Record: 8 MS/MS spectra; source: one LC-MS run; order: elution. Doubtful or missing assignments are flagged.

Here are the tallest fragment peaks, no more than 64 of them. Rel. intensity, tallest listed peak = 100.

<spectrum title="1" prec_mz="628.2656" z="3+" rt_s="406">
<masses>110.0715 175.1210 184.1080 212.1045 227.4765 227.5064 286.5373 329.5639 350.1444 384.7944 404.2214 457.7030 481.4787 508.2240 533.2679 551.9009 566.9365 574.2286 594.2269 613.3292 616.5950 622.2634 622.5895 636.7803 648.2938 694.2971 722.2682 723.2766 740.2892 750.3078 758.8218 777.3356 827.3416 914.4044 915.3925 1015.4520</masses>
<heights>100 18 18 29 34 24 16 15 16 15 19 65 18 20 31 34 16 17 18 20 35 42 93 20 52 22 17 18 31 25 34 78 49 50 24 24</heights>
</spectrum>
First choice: QTHEDEQTHEDEQTR
Posterior probability: 99%
Calculated monoisotopic mass: 1881.7725 Da; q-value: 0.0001; Source protein: Repetin (RPTN, A0A3Q1M4I0); Protein positions: 1111-1125
Peak labels: 110.0715: Imm-H; 175.1210: y1; 212.1045: b2-H2O; 350.1444: b3-NH3; 404.2214: y3; 457.7030: y7++; 508.2240: y8++; 533.2679: y4; 551.9009: y13+++; 594.2269: b5-NH3; 622.2634: precursor-H2O+++; 622.5895: precursor-NH3+++; 636.7803: y10++; 648.2938: y5; 694.2971: y11++; 722.2682: b6-H2O; 740.2892: b6; 750.3078: y12-NH3++; 758.8218: y12++; 777.3356: y6; 827.3416: y13++; 914.4044: y7; 1015.4520: y8

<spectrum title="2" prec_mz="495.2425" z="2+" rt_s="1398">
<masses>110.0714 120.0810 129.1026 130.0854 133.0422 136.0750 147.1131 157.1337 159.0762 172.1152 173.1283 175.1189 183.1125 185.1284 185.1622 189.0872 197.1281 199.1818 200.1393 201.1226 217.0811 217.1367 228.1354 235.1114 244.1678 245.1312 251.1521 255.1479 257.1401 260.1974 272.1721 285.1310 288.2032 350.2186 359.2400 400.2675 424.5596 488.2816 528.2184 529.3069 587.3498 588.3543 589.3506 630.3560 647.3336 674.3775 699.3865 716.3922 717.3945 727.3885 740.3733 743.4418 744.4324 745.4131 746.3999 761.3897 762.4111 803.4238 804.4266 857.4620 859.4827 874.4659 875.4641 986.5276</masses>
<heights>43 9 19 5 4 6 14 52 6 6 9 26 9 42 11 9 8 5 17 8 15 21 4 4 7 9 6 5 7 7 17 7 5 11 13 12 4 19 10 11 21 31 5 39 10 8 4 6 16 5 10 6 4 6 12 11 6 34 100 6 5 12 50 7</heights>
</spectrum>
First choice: DAGQWKER
Posterior probability: 80%
Peak labels: 159.0762: a2; 175.1189: y1; 746.3999: y5; 803.4238: y6; 874.4659: y7
Probable second peptide in the scan: VLHFNEITEKPR, charge 3, m/z 494.94; its peaks: 272.1721: y2; 350.2186: b3; 400.2675: y3; 529.3069: y4; 630.3560: y5; 740.3733: b6; 743.4418: y6; 986.5276: y8

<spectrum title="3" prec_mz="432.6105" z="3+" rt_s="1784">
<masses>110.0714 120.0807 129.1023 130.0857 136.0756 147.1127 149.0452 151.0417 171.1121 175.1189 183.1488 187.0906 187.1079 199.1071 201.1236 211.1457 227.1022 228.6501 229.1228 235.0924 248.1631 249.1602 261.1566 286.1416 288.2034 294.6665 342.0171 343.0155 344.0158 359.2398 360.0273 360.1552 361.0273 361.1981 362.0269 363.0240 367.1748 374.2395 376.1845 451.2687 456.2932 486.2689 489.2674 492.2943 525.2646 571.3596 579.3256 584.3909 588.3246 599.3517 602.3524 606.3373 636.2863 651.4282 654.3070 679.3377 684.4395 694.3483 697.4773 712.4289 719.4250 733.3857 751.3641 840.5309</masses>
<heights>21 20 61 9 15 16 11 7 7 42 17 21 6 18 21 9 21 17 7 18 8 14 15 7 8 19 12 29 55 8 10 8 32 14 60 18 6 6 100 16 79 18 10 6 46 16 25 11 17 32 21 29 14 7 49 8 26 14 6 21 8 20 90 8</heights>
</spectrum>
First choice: RLESLLKPLAR
Posterior probability: 99%
Calculated monoisotopic mass: 1294.8085 Da; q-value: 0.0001; Source protein: FYVE and coiled-coil domain autophagy adaptor 1 (FYCO1, A0AAA9SH98); Protein positions: 339-349
Peak labels: 175.1189: y1; 228.6501: y4++; 359.2398: y3; 456.2932: y4; 486.2689: b4; 571.3596: a5; 584.3909: y5; 599.3517: b5; 684.4395: a6; 697.4773: y6; 712.4289: b6; 840.5309: b7
Probable second peptide in the scan: KPPGAQLGFNIR, charge 3, m/z 433.25; its peaks: 288.2034: y2; 451.2687: b5; 579.3256: b6; 606.3373: y5; 719.4250: y6

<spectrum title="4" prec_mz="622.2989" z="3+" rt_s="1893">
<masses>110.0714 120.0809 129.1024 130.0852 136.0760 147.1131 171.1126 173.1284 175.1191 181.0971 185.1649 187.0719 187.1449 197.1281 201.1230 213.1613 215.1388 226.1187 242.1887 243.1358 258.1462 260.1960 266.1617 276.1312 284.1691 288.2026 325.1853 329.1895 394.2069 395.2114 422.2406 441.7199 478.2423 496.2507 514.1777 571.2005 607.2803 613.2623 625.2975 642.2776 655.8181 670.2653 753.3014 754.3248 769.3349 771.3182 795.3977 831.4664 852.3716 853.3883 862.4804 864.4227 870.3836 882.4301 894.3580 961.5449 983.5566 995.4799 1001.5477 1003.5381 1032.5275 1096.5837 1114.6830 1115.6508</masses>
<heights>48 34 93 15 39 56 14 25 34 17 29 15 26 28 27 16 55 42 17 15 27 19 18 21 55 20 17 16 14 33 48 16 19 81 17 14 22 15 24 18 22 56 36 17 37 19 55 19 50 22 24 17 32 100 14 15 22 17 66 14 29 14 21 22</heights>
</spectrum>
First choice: VPGDEDGVTISGLEPDHK
Posterior probability: 98%
Calculated monoisotopic mass: 1863.8850 Da; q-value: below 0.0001
Peak labels: 110.0714: Imm-H; 129.1024: y1-H2O; 130.0852: y1-NH3; 147.1131: y1; 197.1281: b2; 258.1462: internal GVT; 266.1617: y2-H2O; 284.1691: y2; 441.7199: y8++; 478.2423: y4-H2O; 496.2507: y4; 514.1777: internal PGDED; 571.2005: internal PGDEDG; 607.2803: y5-H2O; 625.2975: y5; 670.2653: b7; 769.3349: b8; 795.3977: y7; 852.3716: b9-H2O; 864.4227: y8-H2O; 870.3836: b9; 882.4301: y8

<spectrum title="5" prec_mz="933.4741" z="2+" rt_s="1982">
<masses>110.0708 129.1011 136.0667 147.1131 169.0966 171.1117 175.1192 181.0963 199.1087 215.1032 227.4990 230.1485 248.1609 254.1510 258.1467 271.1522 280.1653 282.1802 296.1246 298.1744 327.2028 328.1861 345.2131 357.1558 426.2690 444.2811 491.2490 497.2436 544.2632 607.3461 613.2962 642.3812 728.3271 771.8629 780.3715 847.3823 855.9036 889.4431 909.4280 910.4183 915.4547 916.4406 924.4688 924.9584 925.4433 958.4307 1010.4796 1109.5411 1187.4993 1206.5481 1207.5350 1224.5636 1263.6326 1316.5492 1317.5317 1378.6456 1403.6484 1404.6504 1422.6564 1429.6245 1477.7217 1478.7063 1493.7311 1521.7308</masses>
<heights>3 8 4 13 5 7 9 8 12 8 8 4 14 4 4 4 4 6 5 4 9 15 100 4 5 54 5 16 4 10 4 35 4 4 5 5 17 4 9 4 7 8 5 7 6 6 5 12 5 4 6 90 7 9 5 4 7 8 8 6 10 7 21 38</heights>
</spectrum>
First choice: RNPEPWETVDPTVPTK
Posterior probability: 99%
Calculated monoisotopic mass: 1864.9319 Da; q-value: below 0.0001; Source protein: Chromosome 10 C15orf48 homolog (C10H15orf48, A5PK67); Protein positions: 46-61
Peak labels: 129.1011: y1-H2O; 147.1131: y1; 171.1117: internal PT-CO; 181.0963: internal PT-H2O; 199.1087: internal PT; 215.1032: internal VD; 230.1485: y2-H2O; 248.1609: y2; 271.1522: b2; 280.1653: internal PTV-H2O; 298.1744: internal PTV; 327.2028: y3-H2O; 328.1861: y3-NH3; 345.2131: y3; 426.2690: y4-H2O; 444.2811: y4; 497.2436: b4; 613.2962: internal PWETV; 642.3812: y6; 728.3271: internal PWETVD; 780.3715: b6; 909.4280: b7; 924.4688: precursor-H2O++; 924.9584: precursor-NH3++; 1010.4796: b8; 1109.5411: b9; 1206.5481: b10-H2O; 1207.5350: b10-NH3; 1224.5636: b10; 1404.6504: b12-H2O; 1422.6564: b12; 1493.7311: a13; 1521.7308: b13

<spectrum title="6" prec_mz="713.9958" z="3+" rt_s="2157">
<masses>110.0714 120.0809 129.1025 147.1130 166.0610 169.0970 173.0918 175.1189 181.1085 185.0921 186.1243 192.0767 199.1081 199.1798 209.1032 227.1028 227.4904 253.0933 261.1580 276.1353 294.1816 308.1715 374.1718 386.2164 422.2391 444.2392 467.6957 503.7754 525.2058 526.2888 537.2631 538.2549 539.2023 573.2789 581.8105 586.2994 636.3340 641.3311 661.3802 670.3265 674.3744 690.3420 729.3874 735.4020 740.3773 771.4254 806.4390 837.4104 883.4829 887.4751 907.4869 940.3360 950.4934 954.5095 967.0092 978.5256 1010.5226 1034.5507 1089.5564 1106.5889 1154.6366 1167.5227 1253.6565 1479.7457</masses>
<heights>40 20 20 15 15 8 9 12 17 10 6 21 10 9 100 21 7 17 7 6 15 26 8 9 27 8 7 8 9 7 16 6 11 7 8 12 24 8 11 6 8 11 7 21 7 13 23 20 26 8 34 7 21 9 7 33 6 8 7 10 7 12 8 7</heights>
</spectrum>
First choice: DPDDHTVC(+57.02)HLLFANQTEK
Posterior probability: 90%
Calculated monoisotopic mass: 2138.9691 Da; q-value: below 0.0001; Source protein: NADH-cytochrome b5 reductase 3 (CYB5R3, P07514); Protein positions: 197-214
Peak labels: 110.0714: Imm-H; 120.0809: Imm-F; 129.1025: y1-H2O; 147.1130: y1; 185.0921: a2; 539.2023: b9++; 690.3420: y6; 837.4104: y7; 950.4934: y8
Probable second peptide in the scan: AHVGKPAPEFQATAVVDGAFK, charge 3, m/z 714.04; its peaks: 209.1032: b2; 294.1816: y2; 308.1715: b3; 422.2391: y4; 537.2631: y5; 636.3340: y6; 661.3802: b7; 735.4020: y7; 806.4390: y8; 887.4751: b9; 907.4869: y9; 978.5256: y10; 1106.5889: y11; 1253.6565: y12; 1479.7457: y14

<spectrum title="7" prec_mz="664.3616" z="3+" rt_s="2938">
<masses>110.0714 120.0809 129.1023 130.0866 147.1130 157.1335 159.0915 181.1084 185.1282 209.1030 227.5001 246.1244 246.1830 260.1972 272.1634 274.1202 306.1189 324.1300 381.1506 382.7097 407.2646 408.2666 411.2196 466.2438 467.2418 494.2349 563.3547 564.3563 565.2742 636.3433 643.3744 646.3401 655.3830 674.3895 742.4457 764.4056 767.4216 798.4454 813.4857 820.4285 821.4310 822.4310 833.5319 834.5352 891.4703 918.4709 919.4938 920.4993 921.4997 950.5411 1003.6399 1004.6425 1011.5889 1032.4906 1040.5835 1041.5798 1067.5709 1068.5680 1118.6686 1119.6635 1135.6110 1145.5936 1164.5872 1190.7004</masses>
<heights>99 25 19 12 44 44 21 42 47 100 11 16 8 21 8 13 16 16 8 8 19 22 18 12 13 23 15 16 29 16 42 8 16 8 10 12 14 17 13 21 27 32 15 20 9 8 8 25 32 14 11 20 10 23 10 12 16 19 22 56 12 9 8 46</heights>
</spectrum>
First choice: IASWADLVNAHAVPGSGVVK
Posterior probability: 99%
Calculated monoisotopic mass: 1990.0636 Da; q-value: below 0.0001; Source protein: Uridine 5'-monophosphate synthase (UMPS, P31754); Protein positions: 333-352
Peak labels: 110.0714: Imm-H; 129.1023: y1-H2O; 130.0866: y1-NH3; 147.1130: y1; 157.1335: a2; 159.0915: Imm-W; 185.1282: b2; 246.1830: y2; 272.1634: b3; 643.3744: y7; 674.3895: y14++; 742.4457: y8; 767.4216: y16++; 813.4857: y9; 950.5411: y10; 1135.6110: y12
Probable second peptide in the scan: HADGIAVVGVFLK, charge 2, m/z 663.38; its peaks: 209.1030: b2; 260.1972: y2; 324.1300: b3; 381.1506: b4; 407.2646: y3; 494.2349: b5; 563.3547: y5; 565.2742: b6; 820.4285: b9; 919.4938: b10

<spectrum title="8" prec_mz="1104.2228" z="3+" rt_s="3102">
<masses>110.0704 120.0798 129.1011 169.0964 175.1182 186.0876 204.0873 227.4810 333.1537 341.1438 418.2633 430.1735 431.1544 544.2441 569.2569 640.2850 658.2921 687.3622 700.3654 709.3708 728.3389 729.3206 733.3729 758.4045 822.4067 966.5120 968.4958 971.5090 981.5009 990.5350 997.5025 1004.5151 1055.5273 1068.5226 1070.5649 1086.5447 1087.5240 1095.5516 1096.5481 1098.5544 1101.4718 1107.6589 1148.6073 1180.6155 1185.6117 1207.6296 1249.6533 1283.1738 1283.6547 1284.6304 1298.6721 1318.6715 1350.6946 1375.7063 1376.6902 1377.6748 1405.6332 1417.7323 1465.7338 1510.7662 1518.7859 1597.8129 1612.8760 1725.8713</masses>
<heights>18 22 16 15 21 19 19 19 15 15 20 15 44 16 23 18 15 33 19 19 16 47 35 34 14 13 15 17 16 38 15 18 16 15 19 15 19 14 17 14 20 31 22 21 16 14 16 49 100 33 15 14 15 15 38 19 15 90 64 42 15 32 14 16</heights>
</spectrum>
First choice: QGFDLNAPGGEIDASLKSPDIDVNVAGPDASLK
Posterior probability: 90%
Calculated monoisotopic mass: 3309.6365 Da; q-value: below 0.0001; Source protein: AHNAK nucleoprotein (AHNAK, A0A3Q1NE82); Protein positions: 4784-4816
Peak labels: 120.0798: Imm-F; 129.1011: y1-H2O; 186.0876: b2; 333.1537: b3; 341.1438: internal PGGE; 418.2633: y4; 430.1735: b4-H2O; 431.1544: b4-NH3; 544.2441: b5-NH3; 569.2569: internal PGGEID; 658.2921: b6-NH3; 687.3622: y7; 728.3389: b7-H2O; 729.3206: b7-NH3; 758.4045: y8; 971.5090: y10; 990.5350: y20-NH3++; 1070.5649: y11; 1098.5544: precursor-NH3+++; 1185.6117: y12; 1283.1738: y26++; 1298.6721: y13; 1318.6715: y27++; 1375.7063: y28++; 1510.7662: y15; 1597.8129: y16; 1725.8713: y17

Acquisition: The biological source of the sample is Bos taurus. Digest: trypsin. Data were collected with HCD fragmentation on Q Exactive HF.